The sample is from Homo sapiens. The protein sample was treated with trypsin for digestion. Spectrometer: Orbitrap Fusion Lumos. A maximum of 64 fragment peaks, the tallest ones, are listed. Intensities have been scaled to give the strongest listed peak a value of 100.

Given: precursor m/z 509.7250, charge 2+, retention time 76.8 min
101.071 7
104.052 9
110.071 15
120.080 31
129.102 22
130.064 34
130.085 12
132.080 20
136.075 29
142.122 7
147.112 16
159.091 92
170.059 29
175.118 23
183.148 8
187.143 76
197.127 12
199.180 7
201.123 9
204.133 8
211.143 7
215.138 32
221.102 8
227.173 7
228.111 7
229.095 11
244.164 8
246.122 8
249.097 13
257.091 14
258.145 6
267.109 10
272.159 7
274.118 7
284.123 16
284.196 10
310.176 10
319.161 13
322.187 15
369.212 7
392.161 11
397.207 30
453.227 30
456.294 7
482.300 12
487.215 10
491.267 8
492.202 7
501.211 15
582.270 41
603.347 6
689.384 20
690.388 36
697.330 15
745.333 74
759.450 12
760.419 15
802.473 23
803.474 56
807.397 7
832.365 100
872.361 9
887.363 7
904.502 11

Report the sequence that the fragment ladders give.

The precursor has m/z 509.7250 and charge 2+, which gives a neutral mass of 1017.435 Da.

Starting from water plus a proton (19.018), the y series reads from the C-terminus:
y1 175.118: +156.100 = R
y2 322.187: +147.069 = F
y3 453.227: +131.040 = M
y4 582.270: +129.043 = E
y5 745.333: +163.063 = Y
y6 832.365: +87.032 = S
The whole peptide (MH+) lies 186.08 above the last y ion, matching W

Sequence matched: WSYEMFR (theoretical mass 1017.438 Da).

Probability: 0.99
Ions assigned:
m/z 175.118: y_1
m/z 322.187: y_2
m/z 453.227: y_3
m/z 582.270: y_4
m/z 745.333: y_5
m/z 832.365: y_6
m/z 274.118: b_2
m/z 246.122: a_2
m/z 501.211: precursor-NH3 2+
m/z 104.052: imm(M)
m/z 120.080: imm(F)
m/z 136.075: imm(Y)
m/z 159.091: imm(W)